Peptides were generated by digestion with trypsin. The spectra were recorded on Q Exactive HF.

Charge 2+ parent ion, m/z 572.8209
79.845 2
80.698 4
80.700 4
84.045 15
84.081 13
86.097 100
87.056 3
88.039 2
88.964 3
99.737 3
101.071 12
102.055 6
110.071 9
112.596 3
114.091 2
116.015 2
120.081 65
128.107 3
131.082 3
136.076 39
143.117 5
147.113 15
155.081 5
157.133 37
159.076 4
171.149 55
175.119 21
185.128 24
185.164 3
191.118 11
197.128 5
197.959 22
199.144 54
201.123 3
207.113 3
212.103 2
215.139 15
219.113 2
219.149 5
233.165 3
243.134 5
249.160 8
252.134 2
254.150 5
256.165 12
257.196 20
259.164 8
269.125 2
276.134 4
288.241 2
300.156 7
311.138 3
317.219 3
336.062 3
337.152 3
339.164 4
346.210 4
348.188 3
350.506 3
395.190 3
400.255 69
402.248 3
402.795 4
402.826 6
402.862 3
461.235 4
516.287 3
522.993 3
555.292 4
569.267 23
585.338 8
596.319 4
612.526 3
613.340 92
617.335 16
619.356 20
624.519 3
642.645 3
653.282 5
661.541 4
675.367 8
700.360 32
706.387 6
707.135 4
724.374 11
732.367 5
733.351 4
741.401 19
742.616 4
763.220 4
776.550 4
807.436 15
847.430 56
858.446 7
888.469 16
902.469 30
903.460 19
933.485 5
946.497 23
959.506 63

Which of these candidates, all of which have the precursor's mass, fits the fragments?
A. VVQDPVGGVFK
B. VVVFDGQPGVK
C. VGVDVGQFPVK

B

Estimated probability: 99%
Peak identities:
m/z 147.113: y1
m/z 400.255: y4
m/z 585.338: y6
m/z 700.360: y7
m/z 847.430: y8
m/z 946.497: y9
m/z 199.144: b2
m/z 617.335: b6
m/z 171.149: a2
m/z 254.150: internal-PGV
m/z 346.210: internal-VVF
m/z 84.045: immonium Q-NH3
m/z 84.081: immonium K-NH3
m/z 88.039: immonium D
m/z 101.071: immonium Q
m/z 120.081: immonium F